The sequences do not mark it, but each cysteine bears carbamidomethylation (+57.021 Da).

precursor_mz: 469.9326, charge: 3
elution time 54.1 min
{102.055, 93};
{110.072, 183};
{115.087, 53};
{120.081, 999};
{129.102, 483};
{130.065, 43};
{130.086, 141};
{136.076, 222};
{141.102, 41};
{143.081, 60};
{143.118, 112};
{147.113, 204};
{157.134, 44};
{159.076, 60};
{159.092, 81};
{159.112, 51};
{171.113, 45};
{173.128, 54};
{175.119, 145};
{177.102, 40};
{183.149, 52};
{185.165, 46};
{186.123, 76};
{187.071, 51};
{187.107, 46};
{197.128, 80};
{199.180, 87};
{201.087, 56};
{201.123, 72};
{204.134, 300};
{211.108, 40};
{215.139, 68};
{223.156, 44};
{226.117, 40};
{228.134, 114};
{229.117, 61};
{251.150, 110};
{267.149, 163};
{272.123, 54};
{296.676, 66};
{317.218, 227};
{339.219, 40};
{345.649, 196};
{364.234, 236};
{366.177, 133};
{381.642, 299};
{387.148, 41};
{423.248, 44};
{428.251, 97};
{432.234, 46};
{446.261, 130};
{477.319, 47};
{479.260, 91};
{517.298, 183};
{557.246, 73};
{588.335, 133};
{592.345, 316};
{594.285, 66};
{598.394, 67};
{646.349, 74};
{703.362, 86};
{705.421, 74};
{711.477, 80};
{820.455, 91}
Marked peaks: 147.113: y1, 204.134: y2, 317.218: y3, 159.112: y3²⁺, 446.261: y4, 517.298: y5, 588.335: y6, 703.362: y7, 364.234: b3, 477.319: b4, 592.345: b5, 296.676: b5²⁺, 820.455: b7, 129.102: y1-H2O, 130.086: y1-NH3, 186.123: y2-H2O, 187.107: y2-NH3, 428.251: y4-H2O, 199.180: a2, 272.123: internal-AAE, 366.177: internal-HID, 387.148: internal-DAAE, 479.260: internal-IHID, 102.055: E immonium, 110.072: H immonium
Candidate peptides:
1. IIHIDIDAAEIGK	0.99
Monoisotopic mass: 1406.7769 Da
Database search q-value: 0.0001
Neutral mass: 1406.776 Da

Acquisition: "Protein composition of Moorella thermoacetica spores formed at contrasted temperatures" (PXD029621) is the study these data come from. Sample: Moorella thermoacetica ATCC 39073. Cleavage enzyme: trypsin. Tandem mass spectra were obtained on Exactive Plus by means of HCD fragmentation.